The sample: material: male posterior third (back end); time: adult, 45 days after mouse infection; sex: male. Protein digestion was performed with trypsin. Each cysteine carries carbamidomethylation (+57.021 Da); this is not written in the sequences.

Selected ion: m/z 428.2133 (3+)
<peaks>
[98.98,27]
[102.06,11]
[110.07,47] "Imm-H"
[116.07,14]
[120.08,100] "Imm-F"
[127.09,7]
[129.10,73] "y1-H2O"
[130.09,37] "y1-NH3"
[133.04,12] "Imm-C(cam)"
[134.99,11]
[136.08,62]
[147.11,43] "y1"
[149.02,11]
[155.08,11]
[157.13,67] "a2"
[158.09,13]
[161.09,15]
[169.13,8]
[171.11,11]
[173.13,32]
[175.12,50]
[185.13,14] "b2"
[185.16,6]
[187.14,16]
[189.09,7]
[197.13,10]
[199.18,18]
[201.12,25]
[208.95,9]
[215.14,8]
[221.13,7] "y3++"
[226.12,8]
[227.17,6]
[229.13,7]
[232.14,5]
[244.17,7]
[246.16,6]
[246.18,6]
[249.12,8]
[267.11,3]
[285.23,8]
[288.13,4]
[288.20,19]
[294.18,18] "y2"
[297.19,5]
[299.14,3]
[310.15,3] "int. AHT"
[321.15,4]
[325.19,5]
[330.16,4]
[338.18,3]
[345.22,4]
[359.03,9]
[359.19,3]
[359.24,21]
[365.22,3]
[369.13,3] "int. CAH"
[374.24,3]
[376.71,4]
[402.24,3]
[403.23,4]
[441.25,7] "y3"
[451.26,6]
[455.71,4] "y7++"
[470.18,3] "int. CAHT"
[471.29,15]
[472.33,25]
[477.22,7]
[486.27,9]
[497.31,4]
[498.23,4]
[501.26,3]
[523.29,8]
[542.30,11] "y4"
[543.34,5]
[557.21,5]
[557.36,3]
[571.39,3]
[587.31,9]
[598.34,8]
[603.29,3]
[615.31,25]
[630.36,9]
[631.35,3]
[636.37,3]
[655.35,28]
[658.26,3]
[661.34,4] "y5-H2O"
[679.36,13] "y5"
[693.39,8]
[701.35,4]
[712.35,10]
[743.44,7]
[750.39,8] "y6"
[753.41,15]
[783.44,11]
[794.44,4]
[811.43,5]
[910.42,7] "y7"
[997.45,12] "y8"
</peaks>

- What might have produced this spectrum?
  {"ALTSCAHTFFK": "near certain"}

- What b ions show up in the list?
  b2.